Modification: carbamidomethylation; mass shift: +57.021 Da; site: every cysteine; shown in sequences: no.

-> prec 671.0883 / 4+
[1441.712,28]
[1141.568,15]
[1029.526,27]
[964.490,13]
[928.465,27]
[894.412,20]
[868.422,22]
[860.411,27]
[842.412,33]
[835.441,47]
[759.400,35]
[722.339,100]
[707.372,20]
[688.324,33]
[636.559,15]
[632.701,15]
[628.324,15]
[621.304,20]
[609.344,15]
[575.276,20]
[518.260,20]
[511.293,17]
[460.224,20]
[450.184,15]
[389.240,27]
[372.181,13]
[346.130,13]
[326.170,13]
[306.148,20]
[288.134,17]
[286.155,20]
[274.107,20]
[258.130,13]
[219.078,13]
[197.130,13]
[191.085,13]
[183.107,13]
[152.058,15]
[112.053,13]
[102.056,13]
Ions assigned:
* 389.240 = y3 +LEK
* 722.339 = y6 +GM(ox)E
* 219.078 = b2 +AM(ox)
* 460.224 = b4 +LQ
* 688.324 = b6 +DI
* 860.411 = b8 +AT
* 842.412 = b8-H2O
* 191.085 = a2
* 102.056 = imm. E
ID: AM(ox)LQDIATLTGGTVISEEIGM(ox)ELEK
Confidence in the match: 90%
Modified residues: oxidation on M2 and oxidation on M21
Error: +2.0 ppm
Backbone bonds with an ion: 6 of 24
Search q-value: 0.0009
Source protein: Chaperonin GroEL (groEL, P0A6F7)
Protein positions: 287-311
Organism: Escherichia coli
Residues the ladder does not order: A1-M2, L3-Q4, D5-I6, A7-T8, L9-I19, G20-E22, L23-K25

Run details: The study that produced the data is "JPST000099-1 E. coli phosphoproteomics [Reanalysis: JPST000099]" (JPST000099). Organism of origin: Escherichia coli. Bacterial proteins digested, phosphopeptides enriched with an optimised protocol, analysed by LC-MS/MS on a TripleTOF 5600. Proteins were proteolysed with trypsin. The mass spectrometer was TripleTOF 5600.